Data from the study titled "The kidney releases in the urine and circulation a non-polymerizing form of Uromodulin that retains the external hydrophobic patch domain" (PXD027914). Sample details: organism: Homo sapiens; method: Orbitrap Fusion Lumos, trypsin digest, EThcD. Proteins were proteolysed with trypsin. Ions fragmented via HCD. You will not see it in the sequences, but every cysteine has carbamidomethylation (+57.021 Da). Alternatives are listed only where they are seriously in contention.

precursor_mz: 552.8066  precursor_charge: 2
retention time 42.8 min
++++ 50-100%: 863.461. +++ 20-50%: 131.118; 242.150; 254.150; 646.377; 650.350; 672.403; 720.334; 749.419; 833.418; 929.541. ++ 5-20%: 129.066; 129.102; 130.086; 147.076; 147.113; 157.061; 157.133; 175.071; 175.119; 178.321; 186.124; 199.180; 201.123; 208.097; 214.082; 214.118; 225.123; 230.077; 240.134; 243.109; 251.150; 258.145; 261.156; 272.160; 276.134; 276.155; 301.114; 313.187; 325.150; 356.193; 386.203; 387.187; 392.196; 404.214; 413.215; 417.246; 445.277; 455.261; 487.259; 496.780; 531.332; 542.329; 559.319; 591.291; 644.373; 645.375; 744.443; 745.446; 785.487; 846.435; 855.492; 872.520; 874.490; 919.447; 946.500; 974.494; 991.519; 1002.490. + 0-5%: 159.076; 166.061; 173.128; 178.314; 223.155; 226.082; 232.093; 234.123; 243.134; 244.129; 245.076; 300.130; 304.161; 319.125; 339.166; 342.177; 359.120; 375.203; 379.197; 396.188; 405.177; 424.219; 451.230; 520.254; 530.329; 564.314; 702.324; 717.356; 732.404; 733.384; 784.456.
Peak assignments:
129.102: y(1)-H2O
130.086: y(1)-NH3
147.113: y(1)
225.123: b(2)-NH3
242.150: b(2)
258.145: y(2)-H2O
276.155: y(2)
313.187: int. NVV
339.166: b(3)-NH3
342.177: int. QNV
356.193: b(3)
375.203: int. VFQ
386.203: y(3)-H2O
387.187: y(3)-NH3
404.214: y(3)
405.177: int. FQE
455.261: b(4)
487.259: y(8)-H2O^2+
650.350: y(5)
749.419: y(6)
846.435: y(7)-NH3
863.461: y(7)
974.494: y(8)-NH3
991.519: y(8)
ID: LQNVVFQEK - high
Mods: none; Molecular formula: C50H81N13O15; Precursor error: +1.0 ppm; Intensity explained: 38%; Bonds covered: 7 of 8; Measured neutral mass: 1103.599 Da
Likely also present: LHAEIPALNK (2+, m/z 553.32): b(2) 251.150, y(2) 261.156, y(4) 445.277, b(4) 451.230, y(5) 542.329, b(5) 564.314, b(7) 732.404, y(7) 784.456, y(8) 855.492